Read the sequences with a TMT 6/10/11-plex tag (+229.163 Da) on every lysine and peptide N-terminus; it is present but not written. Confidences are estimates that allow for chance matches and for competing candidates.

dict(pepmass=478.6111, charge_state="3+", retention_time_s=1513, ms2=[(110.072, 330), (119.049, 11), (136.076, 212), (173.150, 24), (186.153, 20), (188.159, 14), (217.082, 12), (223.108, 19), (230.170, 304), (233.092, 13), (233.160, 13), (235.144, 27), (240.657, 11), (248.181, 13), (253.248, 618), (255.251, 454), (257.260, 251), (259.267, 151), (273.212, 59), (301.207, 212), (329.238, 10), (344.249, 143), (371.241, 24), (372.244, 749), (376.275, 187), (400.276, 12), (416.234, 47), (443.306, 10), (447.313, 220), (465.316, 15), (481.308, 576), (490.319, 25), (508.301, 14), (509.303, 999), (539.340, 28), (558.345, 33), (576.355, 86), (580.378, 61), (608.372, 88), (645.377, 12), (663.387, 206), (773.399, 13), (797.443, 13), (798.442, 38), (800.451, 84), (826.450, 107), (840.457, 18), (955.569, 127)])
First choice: AAHVYSEAK - very strong
Mods: only the fixed ones
Precursor error: +2.4 ppm
Share of listed intensity explained: 69%
Bond coverage: 8 of 8
Neutral mass: 1432.811 Da
Order taken from the database: none
Annotation: y1 at 376.28 | y2 at 447.31 | y3 at 576.36 | y4 at 663.39 | y5 at 826.45 | b1 at 301.21 | b2 at 372.24 | b3 at 509.30 | b4 at 608.37 | y3-H2O at 558.35 | y4-H2O at 645.38 | b6-H2O at 840.46 | a1 at 273.21 | a2 at 344.25 | a3 at 481.31 | a4 at 580.38 | internal-SE at 217.08 | immonium H at 110.07 | immonium Y at 136.08 | whole tag at 230.17

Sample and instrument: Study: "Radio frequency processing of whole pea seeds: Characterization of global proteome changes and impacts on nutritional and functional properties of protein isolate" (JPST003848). Biological source: Lathyrus oleraceus subsp. oleraceus. Sample conditions: material: seed protein isolate. The protein sample was treated with trypsin for digestion. Instrument | Q Exactive.